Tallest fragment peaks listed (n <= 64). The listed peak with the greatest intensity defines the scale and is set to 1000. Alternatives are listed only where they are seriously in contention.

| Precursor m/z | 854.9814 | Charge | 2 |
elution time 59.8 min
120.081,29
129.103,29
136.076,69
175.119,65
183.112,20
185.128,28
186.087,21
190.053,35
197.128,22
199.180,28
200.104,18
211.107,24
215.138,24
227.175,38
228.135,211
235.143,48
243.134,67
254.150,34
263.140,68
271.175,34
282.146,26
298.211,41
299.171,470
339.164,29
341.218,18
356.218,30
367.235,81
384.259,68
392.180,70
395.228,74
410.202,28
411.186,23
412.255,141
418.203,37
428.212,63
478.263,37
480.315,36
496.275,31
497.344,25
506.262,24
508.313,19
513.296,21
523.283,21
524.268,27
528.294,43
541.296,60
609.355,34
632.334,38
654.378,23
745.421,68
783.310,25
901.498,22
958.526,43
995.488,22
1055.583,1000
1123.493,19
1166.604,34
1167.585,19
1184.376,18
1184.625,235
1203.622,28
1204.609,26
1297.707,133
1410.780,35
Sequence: LNALLEPGGVLTINER, probability 0.99
Mods: none | Formula: C75H129N21O24 | Monoisotopic mass: 1707.9519 Da | Cleavages seen: 11 of 15 | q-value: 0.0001 | From protein: Midasin (Mdn1, A2ANY6) | Taxon: Mus musculus | Precursor neutral mass: 1707.948 Da | Stretches of unproven order: L1-N2, G9-V10, T12-I13, N14-E15
Identified fragments: y10 = 1055.583 | b3 = 299.171 | y11 = 1184.625 | b2 = 228.135 | b4 = 412.255 | y12 = 1297.707 | b4-NH3 = 395.228 | a4 = 384.259 | y6 = 745.421 | internal-LE = 243.134 | y1 = 175.119 | y10²⁺ = 528.294 | y9 = 958.526 | internal-ALL = 298.211 | internal-LL = 227.175 | y5 = 632.334 | y3 = 418.203 | y13 = 1410.780 | a3 = 271.175 | y11-H2O = 1166.604 | internal-LLE = 356.218 | internal-LL-CO = 199.180 | internal-AL = 185.128 | b3-NH3 = 282.146 | b2-NH3 = 211.107 | internal-LT = 215.138 | b6 = 654.378 | y8 = 901.498 | internal-LT-H2O = 197.128 | internal-NA = 186.087 | b5-NH3 = 508.313 | y11-NH3 = 1167.585

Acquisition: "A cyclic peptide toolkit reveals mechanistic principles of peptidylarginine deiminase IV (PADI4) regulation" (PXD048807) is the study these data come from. Sample from Mus musculus. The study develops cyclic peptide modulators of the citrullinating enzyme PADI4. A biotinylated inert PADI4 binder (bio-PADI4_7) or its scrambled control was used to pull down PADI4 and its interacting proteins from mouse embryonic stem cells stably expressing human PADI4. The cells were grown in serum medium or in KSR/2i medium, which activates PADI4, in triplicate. Sample details: strain: E14 mouse embryonic stem cells; material: cell lysate; genotype: stable expression of human PADI4; extract: cyclic peptide pull-down. The digesting enzyme was trypsin. Tandem mass spectra were obtained on Q Exactive by means of HCD fragmentation.